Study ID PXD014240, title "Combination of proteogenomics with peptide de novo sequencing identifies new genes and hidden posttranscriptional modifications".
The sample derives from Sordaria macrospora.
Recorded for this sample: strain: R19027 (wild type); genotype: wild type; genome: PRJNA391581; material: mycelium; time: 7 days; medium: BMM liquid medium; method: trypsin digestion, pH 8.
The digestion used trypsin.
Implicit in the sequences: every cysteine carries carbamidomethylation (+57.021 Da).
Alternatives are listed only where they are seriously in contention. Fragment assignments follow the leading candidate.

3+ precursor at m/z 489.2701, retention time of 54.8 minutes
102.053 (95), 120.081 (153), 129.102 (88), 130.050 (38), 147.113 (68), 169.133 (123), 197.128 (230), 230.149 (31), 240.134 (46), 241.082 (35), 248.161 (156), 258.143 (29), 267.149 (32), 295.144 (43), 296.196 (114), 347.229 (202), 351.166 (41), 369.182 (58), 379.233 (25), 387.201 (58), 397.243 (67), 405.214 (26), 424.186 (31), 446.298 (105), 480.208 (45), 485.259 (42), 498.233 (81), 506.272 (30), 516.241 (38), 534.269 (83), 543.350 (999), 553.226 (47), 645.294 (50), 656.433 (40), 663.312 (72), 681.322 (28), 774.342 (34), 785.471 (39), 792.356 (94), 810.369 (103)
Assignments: y(5) 543.350, int(PV) 197.128, y(3) 347.229, y(2) 248.161, Imm-F 120.081, int(PV-CO) 169.133, int(PVV) 296.196, y(4) 446.298, b(6) 810.369, a(1) 102.053, b(6)-H2O 792.356, y(1)-H2O 129.102, b(4)-H2O 534.269, b(5)-H2O 663.312, y(1) 147.113, int(PVVT) 397.243, b(3)-H2O 387.201, int(FFEE) 553.226, b(2)-H2O 240.134, int(FF) 295.144, y(6) 656.433, y(7) 785.471, int(FF-CO) 267.149, int(FFE) 424.186, a(2) 230.149, b(2) 258.143, b(5) 681.322, b(3) 405.214
Matches:
1. EKFFEELPVVTK | firm, 99%
PTMs: none
Elemental formula: C70H108N14O20
Theoretical neutral mass: 1464.7864 Da
Precursor mass error: +1.4 ppm
Cleavages seen: 9 of 11
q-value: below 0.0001
Order taken from the database: E1-K2, F4-E5